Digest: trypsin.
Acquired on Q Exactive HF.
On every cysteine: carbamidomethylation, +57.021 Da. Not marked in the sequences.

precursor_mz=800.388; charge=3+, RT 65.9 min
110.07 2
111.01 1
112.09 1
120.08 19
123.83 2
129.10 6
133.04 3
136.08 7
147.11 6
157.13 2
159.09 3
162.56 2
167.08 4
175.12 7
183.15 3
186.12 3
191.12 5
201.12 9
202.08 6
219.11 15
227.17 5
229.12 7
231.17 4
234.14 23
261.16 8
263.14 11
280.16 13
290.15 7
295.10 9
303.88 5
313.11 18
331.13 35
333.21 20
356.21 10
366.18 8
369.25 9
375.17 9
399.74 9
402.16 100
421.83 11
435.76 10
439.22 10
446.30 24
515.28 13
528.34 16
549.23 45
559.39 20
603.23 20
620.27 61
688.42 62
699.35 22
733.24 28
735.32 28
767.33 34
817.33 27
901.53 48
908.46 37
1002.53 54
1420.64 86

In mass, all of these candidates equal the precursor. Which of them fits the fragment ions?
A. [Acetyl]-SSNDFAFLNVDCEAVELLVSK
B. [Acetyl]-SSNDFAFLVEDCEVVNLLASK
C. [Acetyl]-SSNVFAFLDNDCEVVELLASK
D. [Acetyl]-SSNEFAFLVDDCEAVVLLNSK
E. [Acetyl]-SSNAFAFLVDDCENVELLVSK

E

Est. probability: 0.99
Interpreted peaks: b4 (402.16); y12 (1420.64); y6 (688.42); b6 (620.27); y8 (901.53); b5 (549.23); b3 (331.13); b7 (767.33); y4 (446.30); y2 (234.14); y3 (333.21); y5 (559.39); imm. F (120.08); b3-H2O (313.11); AF internal (219.11); ELL internal (356.21); VE-CO internal (201.12); FAF internal (366.18); FL internal (261.16); VE internal (229.12); AFA internal (290.15); y1 (147.11); SN internal (202.08); y1-H2O (129.10); AF-CO internal (191.12); LL internal (227.17); imm. C(cam) (133.04)